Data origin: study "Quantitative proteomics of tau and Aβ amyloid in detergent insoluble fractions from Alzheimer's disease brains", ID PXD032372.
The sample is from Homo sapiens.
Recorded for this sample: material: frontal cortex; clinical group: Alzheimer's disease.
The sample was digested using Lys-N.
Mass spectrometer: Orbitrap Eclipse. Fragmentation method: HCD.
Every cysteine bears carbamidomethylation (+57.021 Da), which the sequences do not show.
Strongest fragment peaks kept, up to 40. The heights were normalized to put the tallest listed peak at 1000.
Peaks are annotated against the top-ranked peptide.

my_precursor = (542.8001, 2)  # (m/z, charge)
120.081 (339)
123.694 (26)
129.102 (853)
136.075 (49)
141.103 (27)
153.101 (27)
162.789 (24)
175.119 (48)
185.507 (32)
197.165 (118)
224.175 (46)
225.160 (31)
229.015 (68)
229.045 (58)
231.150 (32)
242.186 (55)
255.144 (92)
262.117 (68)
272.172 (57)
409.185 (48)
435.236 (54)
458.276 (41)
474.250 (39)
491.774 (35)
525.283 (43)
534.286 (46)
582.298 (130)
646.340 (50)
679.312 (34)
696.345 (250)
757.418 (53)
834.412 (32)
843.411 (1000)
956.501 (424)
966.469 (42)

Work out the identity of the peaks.
175.119 = y1; 272.172 = y2; 435.236 = y3; 582.298 = y4; 696.345 = y5; 843.411 = y6; 956.501 = y7; 242.186 = b2; 255.144 = y2-NH3; 679.312 = y5-NH3; 224.175 = b2-H2O; 225.160 = b2-NH3; 534.286 = precursor-NH3++; 262.117 = int(FN); 409.185 = int(FNF); 120.081 = imm F; 136.075 = imm Y

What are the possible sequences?
KIFNFYPR (0.99)

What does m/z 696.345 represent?
The ion y5 gives the peak at m/z 696.345; it corresponds to the last 5 residues (NFYPR), charge 1+.

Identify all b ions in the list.
b2.

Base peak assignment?
m/z 843.411 is due to y6, that is, the last 6 residues (FNFYPR), charge 1+.

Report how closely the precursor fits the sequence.
The theoretical value, m/z 542.8006, yields a relative error of -0.8 ppm.